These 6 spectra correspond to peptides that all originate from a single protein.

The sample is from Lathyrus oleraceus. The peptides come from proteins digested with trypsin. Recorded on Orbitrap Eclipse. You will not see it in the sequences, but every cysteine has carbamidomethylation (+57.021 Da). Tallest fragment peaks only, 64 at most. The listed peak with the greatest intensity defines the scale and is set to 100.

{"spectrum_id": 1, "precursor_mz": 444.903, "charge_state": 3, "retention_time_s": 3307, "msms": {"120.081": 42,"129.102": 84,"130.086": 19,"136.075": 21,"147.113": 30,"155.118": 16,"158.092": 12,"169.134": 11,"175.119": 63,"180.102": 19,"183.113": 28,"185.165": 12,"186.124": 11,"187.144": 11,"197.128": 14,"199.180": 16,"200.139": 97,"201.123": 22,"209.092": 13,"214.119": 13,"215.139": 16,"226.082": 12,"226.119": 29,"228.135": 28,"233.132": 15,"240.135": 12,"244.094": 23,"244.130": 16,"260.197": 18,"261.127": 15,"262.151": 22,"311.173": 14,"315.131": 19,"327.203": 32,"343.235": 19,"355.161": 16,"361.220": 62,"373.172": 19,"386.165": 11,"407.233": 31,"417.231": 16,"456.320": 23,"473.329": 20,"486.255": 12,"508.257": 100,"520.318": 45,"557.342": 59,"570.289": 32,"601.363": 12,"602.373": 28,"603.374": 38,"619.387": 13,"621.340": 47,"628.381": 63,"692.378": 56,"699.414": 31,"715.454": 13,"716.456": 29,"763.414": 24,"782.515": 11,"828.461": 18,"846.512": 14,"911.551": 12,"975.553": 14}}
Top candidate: NLVNEAAIM[+15.9949]SVR 99%
Peak annotations:
508.257,y4
200.139,a2
628.381,y6-CH4SO
175.119,y1
361.220,y3
557.342,y5-CH4SO
692.378,y6
621.340,y5
327.203,b3
570.289,b5
699.414,y7-CH4SO
228.135,b2
763.414,y7
315.131,internal NEA
828.461,y8-CH4SO
311.173,y5 2+
158.092,y1-NH3
386.165,internal NEAA
Likely co-fragmented peptide: IDKELNVIM[+15.9949]IK [z=3] - y1 147.113, y2 260.197, y3 407.233, b4 486.255, y4 520.318, y5 619.387, y7 846.512, y8 975.553

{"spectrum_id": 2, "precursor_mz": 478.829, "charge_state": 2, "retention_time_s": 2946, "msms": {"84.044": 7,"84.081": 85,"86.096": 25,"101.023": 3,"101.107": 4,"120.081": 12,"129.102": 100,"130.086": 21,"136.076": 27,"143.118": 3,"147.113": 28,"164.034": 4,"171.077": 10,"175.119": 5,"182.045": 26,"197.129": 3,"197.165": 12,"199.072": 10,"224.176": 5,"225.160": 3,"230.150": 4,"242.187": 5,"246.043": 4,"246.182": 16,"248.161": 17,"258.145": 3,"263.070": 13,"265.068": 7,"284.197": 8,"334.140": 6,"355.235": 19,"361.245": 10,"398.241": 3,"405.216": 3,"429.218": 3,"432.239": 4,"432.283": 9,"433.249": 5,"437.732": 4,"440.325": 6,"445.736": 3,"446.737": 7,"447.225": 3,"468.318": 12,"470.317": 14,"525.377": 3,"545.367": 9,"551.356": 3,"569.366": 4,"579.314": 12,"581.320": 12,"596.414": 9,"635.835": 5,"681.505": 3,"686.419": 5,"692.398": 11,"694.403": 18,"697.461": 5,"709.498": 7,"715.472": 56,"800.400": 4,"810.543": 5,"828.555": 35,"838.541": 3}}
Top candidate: KLGLIALTK 99%
Peak annotations:
129.102,y1-H2O
84.081,imm(K-NH3)
715.472,y7
828.555,y8
147.113,y1
86.096,imm(L/I)
130.086,y1-NH3
355.235,internal GLIA
248.161,y2
470.317,precursor-NH3 2+
361.245,y3
545.367,y5
432.283,y4
596.414,b6
284.197,internal LGL
709.498,b7
224.176,b2-H2O
242.187,b2
810.543,b8
697.461,y7-H2O
230.150,y2-H2O
101.107,a1
525.377,b5
225.160,b2-NH3
681.505,a7

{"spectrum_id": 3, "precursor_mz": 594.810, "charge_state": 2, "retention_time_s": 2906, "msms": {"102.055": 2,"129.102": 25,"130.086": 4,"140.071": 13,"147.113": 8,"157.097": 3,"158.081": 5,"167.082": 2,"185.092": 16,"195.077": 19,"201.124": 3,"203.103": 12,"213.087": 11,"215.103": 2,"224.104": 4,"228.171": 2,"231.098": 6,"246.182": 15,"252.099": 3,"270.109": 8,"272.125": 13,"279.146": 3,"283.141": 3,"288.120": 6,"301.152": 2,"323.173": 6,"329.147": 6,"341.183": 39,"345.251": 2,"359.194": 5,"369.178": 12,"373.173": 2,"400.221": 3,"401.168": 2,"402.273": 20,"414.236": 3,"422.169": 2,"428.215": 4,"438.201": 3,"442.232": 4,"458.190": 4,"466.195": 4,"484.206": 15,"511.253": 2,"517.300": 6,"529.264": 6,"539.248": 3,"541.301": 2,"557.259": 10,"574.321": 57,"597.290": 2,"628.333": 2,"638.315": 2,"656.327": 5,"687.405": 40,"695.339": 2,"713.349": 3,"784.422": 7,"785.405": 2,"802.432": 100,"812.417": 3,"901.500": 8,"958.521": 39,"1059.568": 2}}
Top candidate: ETGVDLGDGVVK 99%
Peak annotations:
802.432,y8
574.321,y6
687.405,y7
958.521,y10
129.102,y1-H2O
402.273,y4
246.182,y2
484.206,b5-H2O
272.125,internal GVD
369.178,b4-H2O
203.103,a2
213.087,b2-H2O
901.500,y9
270.109,b3-H2O
147.113,y1
784.422,y8-H2O
231.098,b2
288.120,b3
517.300,y5
329.147,internal GDGV
130.086,y1-NH3
157.097,internal GV
345.251,y3
215.103,internal VD
373.173,internal TGVD
228.171,y2-H2O
597.290,b6-H2O
785.405,y8-NH3
401.168,internal DLGD
1059.568,y11
102.055,a1

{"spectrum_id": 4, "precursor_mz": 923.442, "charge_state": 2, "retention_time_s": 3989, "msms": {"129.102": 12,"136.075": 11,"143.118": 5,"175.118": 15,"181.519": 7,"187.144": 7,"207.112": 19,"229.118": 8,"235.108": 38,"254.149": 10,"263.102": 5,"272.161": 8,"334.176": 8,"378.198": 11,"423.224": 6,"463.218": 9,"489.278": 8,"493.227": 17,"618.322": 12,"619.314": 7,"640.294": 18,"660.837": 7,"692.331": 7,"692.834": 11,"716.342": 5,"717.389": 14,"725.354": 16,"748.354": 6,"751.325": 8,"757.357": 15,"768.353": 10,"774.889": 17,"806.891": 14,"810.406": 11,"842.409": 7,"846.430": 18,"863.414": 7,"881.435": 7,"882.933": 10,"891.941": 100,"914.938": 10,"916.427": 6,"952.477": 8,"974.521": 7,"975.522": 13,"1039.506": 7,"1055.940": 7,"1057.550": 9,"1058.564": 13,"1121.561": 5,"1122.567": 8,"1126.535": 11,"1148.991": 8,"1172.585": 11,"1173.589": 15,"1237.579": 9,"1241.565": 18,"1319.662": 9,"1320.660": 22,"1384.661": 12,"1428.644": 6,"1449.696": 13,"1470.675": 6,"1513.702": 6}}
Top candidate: YAVEFDM[+15.9949]KEVENSLR 99%
Peak annotations:
235.108,b2
207.112,a2
846.430,y7
1173.589,y10-CH4SO isotope
175.118,y1
717.389,y6
618.322,y5
1172.585,y10-CH4SO
692.834,y11 2+ isotope
136.075,imm(Y)
1319.662,y11-CH4SO
463.218,b4
334.176,b3
489.278,y4
692.331,y11 2+
974.521,y8
1121.561,y9

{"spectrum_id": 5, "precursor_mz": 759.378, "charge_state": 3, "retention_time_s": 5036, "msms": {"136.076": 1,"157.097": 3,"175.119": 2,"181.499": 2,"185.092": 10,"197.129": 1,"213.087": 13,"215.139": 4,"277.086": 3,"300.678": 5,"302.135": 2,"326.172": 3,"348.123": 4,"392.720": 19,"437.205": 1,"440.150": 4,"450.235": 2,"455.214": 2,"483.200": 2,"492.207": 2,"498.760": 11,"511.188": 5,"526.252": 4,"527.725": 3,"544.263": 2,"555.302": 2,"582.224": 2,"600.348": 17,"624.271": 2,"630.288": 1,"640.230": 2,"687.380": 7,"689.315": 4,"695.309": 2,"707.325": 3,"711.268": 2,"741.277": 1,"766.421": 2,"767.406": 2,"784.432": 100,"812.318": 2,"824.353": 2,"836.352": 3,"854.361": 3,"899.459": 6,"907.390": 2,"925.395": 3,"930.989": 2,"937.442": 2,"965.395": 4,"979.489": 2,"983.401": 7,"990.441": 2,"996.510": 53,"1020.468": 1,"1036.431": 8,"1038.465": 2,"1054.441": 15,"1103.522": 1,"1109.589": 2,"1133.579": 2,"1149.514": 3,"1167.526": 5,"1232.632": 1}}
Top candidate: ELTEAYM[+15.9949]EALIPDPSPTNIR 99%
Peak annotations:
784.432,y7
996.510,y9
392.720,y7 2+
600.348,y5
1054.441,b9
213.087,internal PD
498.760,y9 2+
185.092,internal PS
1036.431,b9-H2O
983.401,b8
687.380,y6
899.459,y8
1167.526,b10
511.188,internal EAYM[+15.9949]
300.678,y5 2+
965.395,b8-H2O
689.315,b6-H2O
215.139,a2
526.252,b5-H2O
440.150,internal YM[+15.9949]E
348.123,internal M[+15.9949]EA
836.352,b7-H2O
854.361,b7
277.086,internal M[+15.9949]E
326.172,b3-H2O
1149.514,b10-H2O
157.097,internal PS-CO
707.325,b6
1109.589,y10
767.406,y7-NH3
766.421,y7-H2O
990.441,b9-CH4SO
544.263,b5
175.119,y1
555.302,y10 2+
979.489,y9-NH3
455.214,b4-H2O
450.235,y8 2+
302.135,internal TEA
136.076,imm(Y)
1103.522,b10-CH4SO

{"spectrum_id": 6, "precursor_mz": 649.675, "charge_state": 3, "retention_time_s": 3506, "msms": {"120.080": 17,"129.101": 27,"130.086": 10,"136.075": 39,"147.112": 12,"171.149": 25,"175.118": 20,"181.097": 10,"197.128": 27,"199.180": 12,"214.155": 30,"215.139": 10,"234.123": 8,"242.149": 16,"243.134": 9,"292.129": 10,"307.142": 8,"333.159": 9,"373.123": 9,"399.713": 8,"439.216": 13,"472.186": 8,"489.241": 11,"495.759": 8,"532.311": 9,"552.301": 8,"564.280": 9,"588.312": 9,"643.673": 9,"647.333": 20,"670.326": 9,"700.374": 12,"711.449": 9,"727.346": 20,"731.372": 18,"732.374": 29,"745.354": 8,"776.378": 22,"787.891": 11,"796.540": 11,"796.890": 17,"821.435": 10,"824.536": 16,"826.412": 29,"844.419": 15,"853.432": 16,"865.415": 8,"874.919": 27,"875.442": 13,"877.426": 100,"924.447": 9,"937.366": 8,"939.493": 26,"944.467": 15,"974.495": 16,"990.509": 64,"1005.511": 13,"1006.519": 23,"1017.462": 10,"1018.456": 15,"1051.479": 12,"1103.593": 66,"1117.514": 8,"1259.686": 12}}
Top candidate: QLLEGM[+15.9949]GVLITEDEQKK 99%
Peak annotations:
877.426,y7
1103.593,y9
990.509,y8
214.155,a2
826.412,b8-H2O
732.374,y13 2+
129.101,y1-H2O
197.128,internal IT-H2O
939.493,b9-H2O
776.378,y6
647.333,y5
727.346,b7-H2O
796.890,y14 2+
853.432,y15 2+
242.149,b2
844.419,b8
439.216,y7 2+
147.112,y1
700.374,y13-CH4SO 2+
1259.686,y11
787.891,y14-H2O 2+
821.435,y15-CH4SO 2+
215.139,internal IT
130.086,y1-NH3
643.673,precursor-H2O 3+
243.134,internal LE
532.311,y4
670.326,b6-H2O
552.301,y9 2+
745.354,b7
495.759,y8 2+

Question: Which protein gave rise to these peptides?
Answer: ATP-dependent zinc metalloprotease FTSH 12 (KIW84_044279, A0A9D4XHG0, Pisum sativum).

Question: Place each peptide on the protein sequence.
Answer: ETGVDLGDGVVK (81-92), ELTEAYMEALIPDPSPTNIR (167-186), YAVEFDMKEVENSLR (299-313), NLVNEAAIMSVR (690-701), QLLEGMGVLITEDEQKK (719-735), KLGLIALTK (850-858).

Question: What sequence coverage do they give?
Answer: 85/990 residues (9%).